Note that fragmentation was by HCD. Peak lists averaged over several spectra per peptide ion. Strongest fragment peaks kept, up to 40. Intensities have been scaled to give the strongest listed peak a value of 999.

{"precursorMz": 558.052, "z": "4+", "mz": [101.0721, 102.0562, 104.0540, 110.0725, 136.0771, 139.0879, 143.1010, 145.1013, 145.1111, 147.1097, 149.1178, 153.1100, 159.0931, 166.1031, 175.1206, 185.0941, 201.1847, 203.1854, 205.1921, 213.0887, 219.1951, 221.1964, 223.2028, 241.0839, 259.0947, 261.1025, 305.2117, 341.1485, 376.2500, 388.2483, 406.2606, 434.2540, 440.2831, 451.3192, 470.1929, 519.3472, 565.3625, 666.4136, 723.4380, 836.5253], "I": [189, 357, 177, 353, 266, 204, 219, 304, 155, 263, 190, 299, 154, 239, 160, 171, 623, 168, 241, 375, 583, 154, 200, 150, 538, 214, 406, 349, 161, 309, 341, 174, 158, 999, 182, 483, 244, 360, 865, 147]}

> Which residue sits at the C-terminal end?
That is lysine (K).

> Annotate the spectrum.
451.3192 y1+ | 723.4380 b4+ | 519.3472 b2+ | 305.2117 tag ion | 666.4136 b3+ | 102.0562 immonium E | 341.1485 int. PDQ | 406.2606 b1+ | 565.3625 y2+ | 101.0721 immonium Q | 470.1929 int. PDQE | 836.5253 b5+

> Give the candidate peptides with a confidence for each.
1. [iTRAQ8plex]-TLFGIPDQEEETNK[iTRAQ8plex], probability 99%

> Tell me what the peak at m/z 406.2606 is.
Ion b1+ is the peak at m/z 406.2606: the first residue (T), charge 1+.